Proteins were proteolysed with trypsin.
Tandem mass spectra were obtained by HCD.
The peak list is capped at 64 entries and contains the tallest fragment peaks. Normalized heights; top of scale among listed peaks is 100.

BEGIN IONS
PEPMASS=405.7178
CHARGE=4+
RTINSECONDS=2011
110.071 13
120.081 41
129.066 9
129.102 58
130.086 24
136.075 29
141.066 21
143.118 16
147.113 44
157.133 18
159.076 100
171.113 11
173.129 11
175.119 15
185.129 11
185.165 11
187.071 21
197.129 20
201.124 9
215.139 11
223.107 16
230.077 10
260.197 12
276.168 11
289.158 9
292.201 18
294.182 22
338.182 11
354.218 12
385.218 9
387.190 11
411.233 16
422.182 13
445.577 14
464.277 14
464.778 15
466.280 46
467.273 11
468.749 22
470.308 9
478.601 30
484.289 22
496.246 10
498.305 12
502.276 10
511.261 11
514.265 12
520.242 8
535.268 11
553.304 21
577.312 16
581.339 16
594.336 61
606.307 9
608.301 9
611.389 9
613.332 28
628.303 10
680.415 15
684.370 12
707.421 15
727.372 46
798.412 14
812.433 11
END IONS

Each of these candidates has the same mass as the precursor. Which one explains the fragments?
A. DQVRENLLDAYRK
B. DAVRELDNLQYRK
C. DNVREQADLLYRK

Candidate B: DAVRELDNLQYRK.

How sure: almost certain, 99%
What each peak is: [(129.102, "y1-H2O"), (130.086, "y1-NH3"), (136.075, "immonium Y"), (147.113, "y1"), (159.076, "a2"), (187.071, "b2"), (289.158, "y4-NH3(2+)"), (354.218, "y5(2+)"), (385.218, "int. VRE"), (411.233, "y6(2+)"), (445.577, "y10(3+)"), (466.280, "y3"), (468.749, "y7(2+)"), (478.601, "y11(3+)"), (498.305, "int. VREL"), (502.276, "y12(3+)"), (514.265, "int. RELD"), (577.312, "y4-NH3"), (594.336, "y4"), (684.370, "b6"), (707.421, "y5")]